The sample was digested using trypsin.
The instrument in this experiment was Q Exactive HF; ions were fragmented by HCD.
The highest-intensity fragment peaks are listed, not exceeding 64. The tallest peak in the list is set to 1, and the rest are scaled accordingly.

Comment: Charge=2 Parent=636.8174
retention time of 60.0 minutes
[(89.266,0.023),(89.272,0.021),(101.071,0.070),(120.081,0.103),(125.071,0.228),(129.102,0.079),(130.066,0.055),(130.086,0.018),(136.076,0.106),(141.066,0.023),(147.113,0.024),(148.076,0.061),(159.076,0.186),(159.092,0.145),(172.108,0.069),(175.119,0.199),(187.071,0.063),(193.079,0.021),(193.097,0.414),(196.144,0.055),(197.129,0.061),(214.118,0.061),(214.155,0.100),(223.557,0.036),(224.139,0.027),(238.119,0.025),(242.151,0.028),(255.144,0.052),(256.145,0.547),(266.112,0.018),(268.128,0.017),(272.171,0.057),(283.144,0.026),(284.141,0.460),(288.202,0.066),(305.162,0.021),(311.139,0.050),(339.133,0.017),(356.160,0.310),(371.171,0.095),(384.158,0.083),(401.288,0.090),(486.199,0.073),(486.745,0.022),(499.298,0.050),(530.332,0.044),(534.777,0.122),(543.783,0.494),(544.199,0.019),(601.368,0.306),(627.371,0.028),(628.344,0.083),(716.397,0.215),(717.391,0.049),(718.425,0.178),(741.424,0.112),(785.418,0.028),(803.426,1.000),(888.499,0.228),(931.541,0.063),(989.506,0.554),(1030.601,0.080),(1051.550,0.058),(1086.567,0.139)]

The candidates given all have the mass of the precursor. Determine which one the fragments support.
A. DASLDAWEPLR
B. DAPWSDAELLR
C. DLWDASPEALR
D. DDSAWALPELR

Which one? B, DAPWSDAELLR. Tally of matched b and y ions: 5 for A, 11 for B, 2 for C and 3 for D.

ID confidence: high
Ion assignments:
mz,ion
803.426,y7
989.506,y8
256.145,internal-PW-CO
543.783,y9++
284.141,internal-PW
601.368,y5
716.397,y6
175.119,y1
159.076,a2
159.092,imm(W)
1086.567,y9
534.777,y9-H2O++
371.171,internal-PWS
401.288,y3
486.199,internal-PWSD
288.202,y2
187.071,b2
530.332,y4
785.418,y7-H2O
486.745,y8-NH3++
266.112,b3-H2O